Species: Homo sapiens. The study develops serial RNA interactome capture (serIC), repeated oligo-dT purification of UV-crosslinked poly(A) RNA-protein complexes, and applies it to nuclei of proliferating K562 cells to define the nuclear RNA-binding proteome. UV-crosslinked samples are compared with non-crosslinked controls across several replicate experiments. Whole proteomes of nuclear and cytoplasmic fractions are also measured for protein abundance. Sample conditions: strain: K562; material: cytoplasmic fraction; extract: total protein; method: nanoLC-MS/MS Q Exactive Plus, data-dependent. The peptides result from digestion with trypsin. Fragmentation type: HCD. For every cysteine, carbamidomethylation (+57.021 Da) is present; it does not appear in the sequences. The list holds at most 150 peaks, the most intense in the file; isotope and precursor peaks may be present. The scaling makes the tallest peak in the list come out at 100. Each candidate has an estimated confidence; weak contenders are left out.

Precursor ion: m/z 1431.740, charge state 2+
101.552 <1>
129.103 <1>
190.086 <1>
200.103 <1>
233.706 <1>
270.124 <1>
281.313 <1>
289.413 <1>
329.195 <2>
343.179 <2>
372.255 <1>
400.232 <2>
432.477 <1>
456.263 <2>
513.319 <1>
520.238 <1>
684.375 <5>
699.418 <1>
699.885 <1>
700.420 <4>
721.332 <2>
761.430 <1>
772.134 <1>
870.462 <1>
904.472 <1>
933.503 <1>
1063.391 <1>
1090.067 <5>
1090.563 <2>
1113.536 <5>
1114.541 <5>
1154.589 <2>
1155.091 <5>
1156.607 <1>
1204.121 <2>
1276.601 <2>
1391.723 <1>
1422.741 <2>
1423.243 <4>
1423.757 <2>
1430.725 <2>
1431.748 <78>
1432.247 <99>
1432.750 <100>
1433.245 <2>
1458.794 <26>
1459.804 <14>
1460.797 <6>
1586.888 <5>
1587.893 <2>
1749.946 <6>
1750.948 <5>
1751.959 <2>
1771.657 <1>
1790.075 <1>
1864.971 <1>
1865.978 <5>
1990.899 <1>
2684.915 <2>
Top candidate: VGWLVEWQDYKPVEYTAVSVLAGPR (secure, 99%)
PTMs: none
Calculated monoisotopic mass: 2861.4752 Da
Assignments: a2 = 129.103 | y3 = 329.195 | b3 = 343.179 | y4 = 400.232 | b4 = 456.263 | y5 = 513.319 | b6 = 684.375 | y7 = 699.418 | b7 = 870.462 | y19(2+) = 1090.067 | y19(2+) M+1 = 1090.563 | b9 = 1113.536 | b9 M+1 = 1114.541 | y20(2+) = 1154.589 | y21(2+) = 1204.121 | b10 = 1276.601 | p-H2O(2+) = 1422.741 | p-NH3(2+) = 1423.243 | p(2+) = 1431.748 | p(2+) M+1 = 1432.247 | p(2+) M+2 = 1432.750 | p(2+) M+3 = 1433.245 | y14 = 1458.794 | y14 M+1 = 1459.804 | y14 M+2 = 1460.797 | y15 = 1586.888 | y15 M+1 = 1587.893 | y16 = 1749.946 | y16 M+1 = 1750.948 | y16 M+2 = 1751.959 | y17 = 1864.971